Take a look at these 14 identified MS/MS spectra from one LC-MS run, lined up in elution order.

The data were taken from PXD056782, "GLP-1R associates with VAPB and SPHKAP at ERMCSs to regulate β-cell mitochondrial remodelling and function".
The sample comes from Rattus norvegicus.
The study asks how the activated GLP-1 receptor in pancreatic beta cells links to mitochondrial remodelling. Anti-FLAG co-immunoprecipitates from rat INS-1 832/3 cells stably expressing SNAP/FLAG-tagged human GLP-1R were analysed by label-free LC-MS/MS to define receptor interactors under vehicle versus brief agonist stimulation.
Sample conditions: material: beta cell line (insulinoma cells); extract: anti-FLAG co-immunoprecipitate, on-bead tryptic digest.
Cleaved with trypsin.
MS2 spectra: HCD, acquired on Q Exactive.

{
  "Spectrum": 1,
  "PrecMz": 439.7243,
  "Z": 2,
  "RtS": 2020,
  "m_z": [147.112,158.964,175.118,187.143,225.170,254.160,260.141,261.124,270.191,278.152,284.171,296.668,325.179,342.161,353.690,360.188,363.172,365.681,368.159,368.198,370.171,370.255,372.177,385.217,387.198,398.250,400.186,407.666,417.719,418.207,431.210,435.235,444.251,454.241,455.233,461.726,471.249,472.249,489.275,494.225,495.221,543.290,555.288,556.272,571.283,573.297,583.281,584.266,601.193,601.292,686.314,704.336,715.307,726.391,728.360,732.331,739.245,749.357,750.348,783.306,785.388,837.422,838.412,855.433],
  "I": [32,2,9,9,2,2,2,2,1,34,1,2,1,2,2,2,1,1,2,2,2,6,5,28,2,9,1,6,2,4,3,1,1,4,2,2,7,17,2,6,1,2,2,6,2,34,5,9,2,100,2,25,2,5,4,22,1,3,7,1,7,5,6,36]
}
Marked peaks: 147.11 y1, 260.14 y2-H2O, 261.12 y2-NH3, 270.19 b2, 278.15 y2, 385.22 b3, 431.21 p-NH3^2+, 444.25 a4, 454.24 b4-H2O, 472.25 b4, 494.23 y4, 573.30 a5, 583.28 b5-H2O, 584.27 b5-NH3, 601.29 b5, 704.34 a6, 715.31 b6-NH3, 732.33 b6
Proposed peptide: RLDSEMK
P(correct): 98%

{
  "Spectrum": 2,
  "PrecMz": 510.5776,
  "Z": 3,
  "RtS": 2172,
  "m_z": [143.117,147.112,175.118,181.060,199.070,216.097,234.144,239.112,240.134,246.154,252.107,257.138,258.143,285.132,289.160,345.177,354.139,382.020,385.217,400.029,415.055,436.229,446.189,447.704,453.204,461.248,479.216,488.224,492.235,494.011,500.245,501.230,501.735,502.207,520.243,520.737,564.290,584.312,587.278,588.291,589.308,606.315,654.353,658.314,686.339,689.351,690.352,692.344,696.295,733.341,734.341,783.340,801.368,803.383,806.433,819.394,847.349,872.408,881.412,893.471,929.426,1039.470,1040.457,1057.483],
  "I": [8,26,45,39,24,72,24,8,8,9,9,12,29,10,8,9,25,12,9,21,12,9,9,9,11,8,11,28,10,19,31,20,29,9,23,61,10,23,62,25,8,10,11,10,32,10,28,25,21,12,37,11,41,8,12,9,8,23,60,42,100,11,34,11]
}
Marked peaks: 147.11 y1, 199.07 b2-NH3, 216.10 b2, 234.14 y2, 240.13 SGL-H2O internal, 258.14 SGL internal, 285.13 y5-H2O^2+, 345.18 y3-H2O, 354.14 SHE internal, 453.20 VSHE internal, 500.25 y4, 520.24 y10-H2O^2+, 520.74 y10-NH3^2+, 587.28 y5, 658.31 b7, 686.34 y6, 801.37 y7, 872.41 y8, 929.43 y9, 1039.47 y10-H2O, 1040.46 y10-NH3, 1057.48 y10
Proposed peptide: SQSGLQGADVSHESK
P(correct): 99%

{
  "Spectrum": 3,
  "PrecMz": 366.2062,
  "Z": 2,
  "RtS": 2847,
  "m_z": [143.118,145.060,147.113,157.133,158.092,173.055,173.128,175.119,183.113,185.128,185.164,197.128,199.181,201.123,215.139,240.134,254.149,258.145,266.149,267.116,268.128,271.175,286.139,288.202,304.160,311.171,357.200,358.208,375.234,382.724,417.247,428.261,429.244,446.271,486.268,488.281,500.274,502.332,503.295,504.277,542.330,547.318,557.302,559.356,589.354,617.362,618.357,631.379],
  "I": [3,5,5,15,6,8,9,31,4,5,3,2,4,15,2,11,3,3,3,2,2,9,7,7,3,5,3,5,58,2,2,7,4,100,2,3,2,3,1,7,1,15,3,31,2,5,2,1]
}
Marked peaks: 145.06 a2, 157.13 LA-CO internal, 158.09 y1-NH3, 173.06 b2, 173.13 SI-CO internal, 175.12 y1, 183.11 SI-H2O internal, 185.13 LA internal, 201.12 SI internal, 258.15 a3, 268.13 b3-H2O, 271.18 y2-NH3, 286.14 b3, 288.20 y2, 357.20 p-H2O^2+, 358.21 y3-NH3, 375.23 y3, 428.26 y4-H2O, 429.24 y4-NH3, 446.27 y4, 542.33 y5-NH3, 559.36 y5
Proposed peptide: GDLASIR
P(correct): 99%

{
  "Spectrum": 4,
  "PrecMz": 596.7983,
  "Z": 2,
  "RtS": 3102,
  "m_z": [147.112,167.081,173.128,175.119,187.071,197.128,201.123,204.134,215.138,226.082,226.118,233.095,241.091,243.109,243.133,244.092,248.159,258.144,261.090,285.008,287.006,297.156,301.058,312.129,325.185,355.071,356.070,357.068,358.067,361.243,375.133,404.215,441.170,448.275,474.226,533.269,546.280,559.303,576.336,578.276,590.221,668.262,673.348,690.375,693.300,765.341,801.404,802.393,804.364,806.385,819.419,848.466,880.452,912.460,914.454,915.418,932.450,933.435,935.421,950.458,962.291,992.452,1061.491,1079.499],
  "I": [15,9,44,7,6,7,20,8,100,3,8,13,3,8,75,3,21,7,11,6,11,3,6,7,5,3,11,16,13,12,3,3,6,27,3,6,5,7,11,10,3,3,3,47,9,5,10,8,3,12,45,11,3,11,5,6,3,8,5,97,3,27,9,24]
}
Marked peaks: 147.11 y1, 173.13 SL-CO internal, 201.12 SL internal, 215.14 a2, 226.08 EN-H2O internal, 233.10 EM-CO internal, 243.11 NQ internal, 243.13 b2, 244.09 EN internal, 248.16 y2, 261.09 EM internal, 361.24 y3, 375.13 MEN internal, 448.28 y4, 559.30 y5-NH3, 576.34 y5, 673.35 y6-NH3, 690.38 y6, 801.40 y7-H2O, 802.39 y7-NH3, 819.42 y7, 932.45 y8-H2O, 933.44 y8-NH3, 950.46 y8, 1061.49 y9-H2O, 1079.50 y9
Proposed peptide: LEMENQSLTK
P(correct): 99%

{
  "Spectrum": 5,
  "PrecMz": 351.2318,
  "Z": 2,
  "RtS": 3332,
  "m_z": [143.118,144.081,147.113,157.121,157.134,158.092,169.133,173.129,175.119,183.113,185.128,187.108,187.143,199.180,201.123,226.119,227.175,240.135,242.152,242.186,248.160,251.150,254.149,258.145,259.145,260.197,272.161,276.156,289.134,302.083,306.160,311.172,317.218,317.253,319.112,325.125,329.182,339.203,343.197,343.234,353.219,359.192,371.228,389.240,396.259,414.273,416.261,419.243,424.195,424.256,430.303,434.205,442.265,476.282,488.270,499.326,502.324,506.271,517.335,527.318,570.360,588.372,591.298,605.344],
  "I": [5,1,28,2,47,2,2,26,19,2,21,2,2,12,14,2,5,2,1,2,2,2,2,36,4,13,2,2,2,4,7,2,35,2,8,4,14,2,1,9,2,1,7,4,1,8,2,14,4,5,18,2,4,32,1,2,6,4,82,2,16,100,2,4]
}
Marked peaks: 147.11 y1, 157.13 a2, 173.13 SL-CO internal, 183.11 SL-H2O internal, 185.13 b2, 201.12 SL internal, 240.14 SLG-H2O internal, 242.19 y2-H2O, 254.15 b3-H2O, 258.15 SLG internal, 260.20 y2, 272.16 b3, 317.22 y3, 329.18 ASLG internal, 371.23 SLGL internal, 414.27 a5, 424.26 b5-H2O, 430.30 y4, 442.27 b5, 499.33 y5-H2O, 517.34 y5, 570.36 y6-H2O, 588.37 y6
Proposed peptide: LASLGLK
P(correct): 98%

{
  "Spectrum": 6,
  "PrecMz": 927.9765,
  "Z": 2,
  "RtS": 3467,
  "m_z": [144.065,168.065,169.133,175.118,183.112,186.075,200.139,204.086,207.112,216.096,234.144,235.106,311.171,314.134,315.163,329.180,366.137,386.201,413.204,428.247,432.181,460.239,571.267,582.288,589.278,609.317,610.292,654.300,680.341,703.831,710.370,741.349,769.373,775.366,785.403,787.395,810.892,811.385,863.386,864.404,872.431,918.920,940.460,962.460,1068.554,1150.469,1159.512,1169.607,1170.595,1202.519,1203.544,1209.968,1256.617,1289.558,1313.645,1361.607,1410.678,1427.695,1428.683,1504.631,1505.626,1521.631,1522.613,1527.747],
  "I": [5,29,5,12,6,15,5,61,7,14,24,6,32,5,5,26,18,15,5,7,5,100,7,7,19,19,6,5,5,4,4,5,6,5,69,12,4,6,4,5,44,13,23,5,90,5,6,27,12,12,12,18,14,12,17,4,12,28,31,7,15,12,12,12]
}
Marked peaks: 183.11 b2-H2O, 216.10 SQ internal, 234.14 y2, 311.17 b3-H2O, 314.13 PES internal, 315.16 SQV internal, 329.18 b3, 413.20 SPVE internal, 428.25 b4, 460.24 y4, 571.27 y5-H2O, 582.29 b6-NH3, 589.28 y5, 769.37 b8-H2O, 785.40 y7, 787.40 b8, 872.43 y8, 1068.55 y10, 1169.61 y11, 1256.62 y12, 1313.65 y13, 1410.68 y14-NH3, 1427.70 y14
Proposed peptide: LSQVNGSTPVSPVEPESK
P(correct): 99%

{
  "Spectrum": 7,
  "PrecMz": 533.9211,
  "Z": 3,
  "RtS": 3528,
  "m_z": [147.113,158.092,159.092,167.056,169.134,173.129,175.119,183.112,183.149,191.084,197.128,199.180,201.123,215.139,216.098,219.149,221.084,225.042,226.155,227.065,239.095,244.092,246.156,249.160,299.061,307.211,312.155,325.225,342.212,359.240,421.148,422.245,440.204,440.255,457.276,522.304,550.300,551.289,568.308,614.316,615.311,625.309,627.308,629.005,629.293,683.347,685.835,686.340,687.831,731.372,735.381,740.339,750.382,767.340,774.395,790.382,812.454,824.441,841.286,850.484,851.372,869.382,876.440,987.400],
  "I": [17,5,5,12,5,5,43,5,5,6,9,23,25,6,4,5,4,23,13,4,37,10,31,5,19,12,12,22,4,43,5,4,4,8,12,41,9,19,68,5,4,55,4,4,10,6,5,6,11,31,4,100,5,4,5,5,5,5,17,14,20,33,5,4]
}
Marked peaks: 158.09 y1-NH3, 169.13 PV-CO internal, 175.12 y1, 197.13 PV internal, 216.10 DQ-CO internal, 226.16 b2, 244.09 DQ internal, 246.16 y2, 307.21 b3-H2O, 312.16 PVD internal, 325.23 b3, 342.21 y3-NH3, 359.24 y3, 440.26 b4, 522.30 y4, 550.30 b5-H2O, 568.31 b5, 625.31 y5, 731.37 b6, 740.34 y6, 851.37 y7-H2O, 869.38 y7
Proposed peptide: KPVDQYEDCYLAR
P(correct): 99%

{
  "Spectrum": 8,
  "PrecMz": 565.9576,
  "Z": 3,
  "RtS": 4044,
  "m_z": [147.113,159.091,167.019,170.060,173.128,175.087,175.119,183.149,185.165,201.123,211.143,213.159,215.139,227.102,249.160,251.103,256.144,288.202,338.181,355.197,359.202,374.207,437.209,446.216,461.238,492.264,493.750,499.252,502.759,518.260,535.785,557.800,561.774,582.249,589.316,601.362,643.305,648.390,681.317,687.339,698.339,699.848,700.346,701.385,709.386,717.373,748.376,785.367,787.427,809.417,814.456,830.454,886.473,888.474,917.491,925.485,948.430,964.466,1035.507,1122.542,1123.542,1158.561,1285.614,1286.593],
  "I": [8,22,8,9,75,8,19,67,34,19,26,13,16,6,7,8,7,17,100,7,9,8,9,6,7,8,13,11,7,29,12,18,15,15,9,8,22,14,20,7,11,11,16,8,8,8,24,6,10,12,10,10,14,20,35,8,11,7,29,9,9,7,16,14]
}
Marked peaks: 173.13 a2, 175.12 y1, 183.15 LP-CO internal, 201.12 b2, 211.14 LP internal, 227.10 PE internal, 251.10 YS internal, 338.18 y2, 355.20 PEK internal, 374.21 PIY internal, 461.24 PIYS internal, 499.25 y12^3+, 518.26 y8^2+, 561.77 y9^2+, 582.25 y4, 643.31 y10^2+, 681.32 y5, 698.34 PEKVED internal, 699.85 y11^2+, 700.35 y11^2+ 13C, 748.38 y12^2+, 809.42 y6, 1035.51 y8, 1122.54 y9, 1123.54 y9 13C, 1285.61 y10
Proposed peptide: SLPIYSPEKVEDYR
P(correct): 99%

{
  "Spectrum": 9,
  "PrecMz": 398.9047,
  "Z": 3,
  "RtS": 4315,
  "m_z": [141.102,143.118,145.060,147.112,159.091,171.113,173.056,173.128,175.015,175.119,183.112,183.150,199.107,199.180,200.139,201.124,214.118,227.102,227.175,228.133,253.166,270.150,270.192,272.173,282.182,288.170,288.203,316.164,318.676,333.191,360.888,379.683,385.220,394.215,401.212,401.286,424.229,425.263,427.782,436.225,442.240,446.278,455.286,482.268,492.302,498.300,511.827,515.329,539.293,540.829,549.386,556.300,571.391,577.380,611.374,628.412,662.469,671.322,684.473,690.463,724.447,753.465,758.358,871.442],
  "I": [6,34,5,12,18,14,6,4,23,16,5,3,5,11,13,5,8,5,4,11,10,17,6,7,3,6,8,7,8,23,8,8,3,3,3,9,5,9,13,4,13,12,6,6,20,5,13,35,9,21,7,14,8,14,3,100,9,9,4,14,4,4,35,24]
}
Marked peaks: 145.06 a2, 147.11 y1, 159.09 immonium W, 173.06 b2, 270.15 b5^2+, 316.16 y2-NH3, 318.68 b6^2+, 333.19 y2, 385.22 DLR internal, 424.23 b4-H2O, 442.24 b4, 446.28 y3, 455.29 y7^2+, 482.27 DLRP internal, 511.83 y8^2+, 539.29 b5, 753.47 y6
Proposed peptide: GDLRPPIIWK
P(correct): 99%
Probable second peptide in the scan: VNILSDMHLR [z=3] - 175.12 y1, 214.12 b2, 288.20 y2, 425.26 y3, 556.30 y4, 758.36 y6, 871.44 y7

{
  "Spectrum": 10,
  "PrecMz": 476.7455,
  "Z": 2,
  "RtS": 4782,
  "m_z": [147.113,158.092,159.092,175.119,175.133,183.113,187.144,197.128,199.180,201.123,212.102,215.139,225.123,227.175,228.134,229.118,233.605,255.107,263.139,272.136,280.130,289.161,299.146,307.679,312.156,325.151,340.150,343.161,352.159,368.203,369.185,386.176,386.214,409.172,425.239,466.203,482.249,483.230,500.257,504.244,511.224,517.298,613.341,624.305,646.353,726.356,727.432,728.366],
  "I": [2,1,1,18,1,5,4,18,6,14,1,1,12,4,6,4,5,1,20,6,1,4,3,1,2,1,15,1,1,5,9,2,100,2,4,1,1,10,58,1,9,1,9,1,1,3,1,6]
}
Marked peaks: 158.09 y1-NH3, 175.12 y1, 197.13 a2, 201.12 LD-CO internal, 212.10 NP internal, 225.12 b2, 228.13 LN internal, 229.12 LD internal, 272.14 y2-NH3, 289.16 y2, 312.16 a3, 340.15 b3, 343.16 DLN internal, 368.20 y3-H2O, 369.19 y3-NH3, 386.21 y3, 482.25 y4-H2O, 483.23 y4-NH3, 500.26 y4, 613.34 y5, 728.37 y6
Proposed peptide: (pyro)-QLDLNPNR
P(correct): 99%

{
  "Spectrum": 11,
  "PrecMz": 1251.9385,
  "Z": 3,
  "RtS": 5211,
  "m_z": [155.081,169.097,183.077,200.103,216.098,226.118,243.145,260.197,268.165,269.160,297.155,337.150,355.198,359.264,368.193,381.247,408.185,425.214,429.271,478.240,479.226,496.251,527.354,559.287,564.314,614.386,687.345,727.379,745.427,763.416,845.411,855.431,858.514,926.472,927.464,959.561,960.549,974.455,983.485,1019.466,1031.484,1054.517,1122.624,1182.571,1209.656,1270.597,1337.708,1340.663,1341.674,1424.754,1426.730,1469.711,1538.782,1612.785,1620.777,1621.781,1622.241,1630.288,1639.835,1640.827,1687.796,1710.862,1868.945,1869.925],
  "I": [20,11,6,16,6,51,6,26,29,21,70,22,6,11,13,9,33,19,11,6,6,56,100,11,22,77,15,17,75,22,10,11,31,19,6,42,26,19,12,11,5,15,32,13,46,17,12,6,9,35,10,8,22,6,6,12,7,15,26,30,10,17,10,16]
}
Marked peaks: 155.08 PG internal, 169.10 AP internal, 183.08 b2-NH3, 200.10 b2, 216.10 QS internal, 226.12 QP internal, 260.20 y2, 268.17 PGL internal, 269.16 a3, 297.16 b3, 337.15 b4-NH3, 355.20 SPAV internal, 359.26 y3, 381.25 PAVL internal, 408.19 b5-NH3, 425.21 b5, 478.24 b6-H2O, 479.23 b6-NH3, 496.25 b6, 527.35 y5, 559.29 PGLYQ internal, 614.39 y6, 687.35 PGLYQQ internal, 745.43 y7, 763.42 b9, 858.51 y8, 926.47 b10, 959.56 y9, 1054.52 b11, 1122.62 y10, 1209.66 y11, 1337.71 y12, 1340.66 b14, 1341.67 b14 13C, 1424.75 y13, 1469.71 b15, 1538.78 y14, 1620.78 y32-H2O^2+, 1639.84 y15, 1640.83 y15 13C, 1710.86 y16, 1868.95 y18
Proposed peptide: AQPGAAPGLYQQSAEGSSGQGTATNSQSYTIMSPAVLK
P(correct): 99%

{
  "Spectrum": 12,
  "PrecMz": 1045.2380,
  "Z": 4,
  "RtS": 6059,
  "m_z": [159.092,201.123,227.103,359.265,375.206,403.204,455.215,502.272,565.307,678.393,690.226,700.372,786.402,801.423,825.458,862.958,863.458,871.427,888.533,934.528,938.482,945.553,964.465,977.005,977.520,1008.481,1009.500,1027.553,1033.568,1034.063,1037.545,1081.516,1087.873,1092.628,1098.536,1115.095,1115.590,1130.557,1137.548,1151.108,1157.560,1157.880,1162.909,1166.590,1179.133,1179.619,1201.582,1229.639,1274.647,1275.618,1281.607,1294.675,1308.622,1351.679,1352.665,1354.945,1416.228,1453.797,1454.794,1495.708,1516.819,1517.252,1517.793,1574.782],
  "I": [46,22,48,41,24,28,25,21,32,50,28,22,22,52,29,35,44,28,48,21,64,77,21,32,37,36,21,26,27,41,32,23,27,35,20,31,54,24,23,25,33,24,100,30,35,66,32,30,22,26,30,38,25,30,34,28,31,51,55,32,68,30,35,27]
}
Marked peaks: 455.22 DPEL internal, 565.31 y4, 678.39 y5, 786.40 y20^3+, 862.96 y14^2+, 863.46 y14^2+ 13C, 888.53 y7, 945.55 y8, 977.01 y16^2+, 1033.57 y17^2+, 1034.06 y17^2+ 13C, 1092.63 y9, 1115.10 y18^2+, 1115.59 y18^2+ 13C, 1130.56 y29^3+, 1162.91 y30^3+, 1179.13 y20^2+, 1229.64 y21^2+, 1351.68 y23^2+, 1453.80 y12, 1454.79 y12 13C
Proposed peptide: LCCQEDPELDSDKDETGAYLIDRDPTYFGPILNYLR
P(correct): 90%

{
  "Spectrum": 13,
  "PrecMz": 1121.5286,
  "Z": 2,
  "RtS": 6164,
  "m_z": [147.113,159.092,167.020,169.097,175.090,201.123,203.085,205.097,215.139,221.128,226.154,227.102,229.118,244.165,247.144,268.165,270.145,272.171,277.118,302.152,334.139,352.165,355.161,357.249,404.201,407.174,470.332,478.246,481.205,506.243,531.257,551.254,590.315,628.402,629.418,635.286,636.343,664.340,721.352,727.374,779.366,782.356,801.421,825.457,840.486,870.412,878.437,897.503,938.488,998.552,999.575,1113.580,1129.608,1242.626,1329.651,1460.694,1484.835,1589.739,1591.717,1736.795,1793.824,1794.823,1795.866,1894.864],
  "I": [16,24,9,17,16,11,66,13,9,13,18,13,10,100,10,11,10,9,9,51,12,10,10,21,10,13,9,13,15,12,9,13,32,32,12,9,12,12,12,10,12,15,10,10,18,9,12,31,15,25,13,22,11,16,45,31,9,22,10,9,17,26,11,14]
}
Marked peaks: 147.11 y1, 175.09 a2, 203.09 b2, 205.10 FG internal, 215.14 TL internal, 226.15 y2-H2O, 244.17 y2, 247.14 VF internal, 277.12 FE internal, 302.15 b3, 334.14 GFE internal, 352.17 FGF internal, 357.25 y3, 470.33 y4, 478.25 a5, 481.21 FGFE internal, 506.24 b5, 628.40 y6, 782.36 b7, 840.49 y8, 897.50 y9, 998.55 y10, 1113.58 y11, 1242.63 y12, 1329.65 y13, 1460.69 y14, 1589.74 y15, 1736.80 y16, 1793.82 y17, 1794.82 y17 13C
Proposed peptide: MAVFGFEMSEDTGPDGTLLPK
P(correct): 99%

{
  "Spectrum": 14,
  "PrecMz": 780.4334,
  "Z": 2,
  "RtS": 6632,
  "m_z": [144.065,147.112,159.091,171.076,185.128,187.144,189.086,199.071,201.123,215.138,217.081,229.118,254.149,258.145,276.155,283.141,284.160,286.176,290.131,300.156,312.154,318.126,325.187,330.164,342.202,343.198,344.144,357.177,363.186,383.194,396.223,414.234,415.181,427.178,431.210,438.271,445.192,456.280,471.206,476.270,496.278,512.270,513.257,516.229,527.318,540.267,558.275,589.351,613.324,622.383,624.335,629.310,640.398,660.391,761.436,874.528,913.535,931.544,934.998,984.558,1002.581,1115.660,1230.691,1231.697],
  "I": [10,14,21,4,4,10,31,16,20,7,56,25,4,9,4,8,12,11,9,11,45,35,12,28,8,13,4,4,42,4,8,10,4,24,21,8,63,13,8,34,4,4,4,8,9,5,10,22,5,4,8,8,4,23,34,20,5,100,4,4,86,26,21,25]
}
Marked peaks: 147.11 y1, 185.13 LA internal, 187.14 TL-CO internal, 189.09 a2, 199.07 b2-H2O, 201.12 LS internal, 215.14 TL internal, 217.08 b2, 229.12 LD internal, 258.15 y2-H2O, 276.16 y2, 286.18 LTA internal, 300.16 DLA internal, 312.15 b3-H2O, 330.16 b3, 342.20 LDL internal, 343.20 AGLT internal, 357.18 DLAG internal, 363.19 y3, 427.18 b4-H2O, 445.19 b4, 476.27 y4, 540.27 b5-H2O, 558.28 b5, 589.35 y5, 629.31 b6, 660.39 y6, 761.44 y7, 874.53 y8, 913.54 y9-H2O, 931.54 y9, 1002.58 y10, 1115.66 y11, 1230.69 y12, 1231.70 y12 13C
Proposed peptide: DTLDLAGLTALLSEK
P(correct): 99%